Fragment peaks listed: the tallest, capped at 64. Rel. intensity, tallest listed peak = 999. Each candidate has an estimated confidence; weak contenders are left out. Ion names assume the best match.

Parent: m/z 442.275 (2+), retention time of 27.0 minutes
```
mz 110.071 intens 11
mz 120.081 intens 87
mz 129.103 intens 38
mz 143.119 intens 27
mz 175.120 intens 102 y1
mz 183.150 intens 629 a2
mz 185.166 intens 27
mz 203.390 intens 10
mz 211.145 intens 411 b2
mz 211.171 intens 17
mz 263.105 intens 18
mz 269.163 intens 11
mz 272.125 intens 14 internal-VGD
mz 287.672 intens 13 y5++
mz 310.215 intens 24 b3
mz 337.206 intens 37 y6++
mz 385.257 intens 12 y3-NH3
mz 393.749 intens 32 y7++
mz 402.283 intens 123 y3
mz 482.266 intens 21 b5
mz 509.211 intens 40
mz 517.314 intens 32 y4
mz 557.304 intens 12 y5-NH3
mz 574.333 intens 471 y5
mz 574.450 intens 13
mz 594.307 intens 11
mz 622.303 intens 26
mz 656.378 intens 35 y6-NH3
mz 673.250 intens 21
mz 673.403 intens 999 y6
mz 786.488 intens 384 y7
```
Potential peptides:
1) PLVGDVKR 99%
Elemental formula: C39H70N12O11
Calculated mass: 882.5287 Da
Bond coverage: 6 of 7
Precursor neutral mass: 882.535 Da
Specificity: one end was not made by the enzyme
Residues the ladder does not order: V6-K7

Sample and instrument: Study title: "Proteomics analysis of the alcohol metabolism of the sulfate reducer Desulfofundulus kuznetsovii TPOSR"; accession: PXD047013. The sample was obtained from Desulfofundulus sp. TPOSR. Conditions of this sample: strain: TPOSR (DSM 110707); genome: GCF_011393055.1; material: cells; treatment: methanol (20 mM) as electron donor; time: mid-exponential phase. Proteins were subjected to digestion with trypsin. Measured on Orbitrap Exploris 480 (HCD).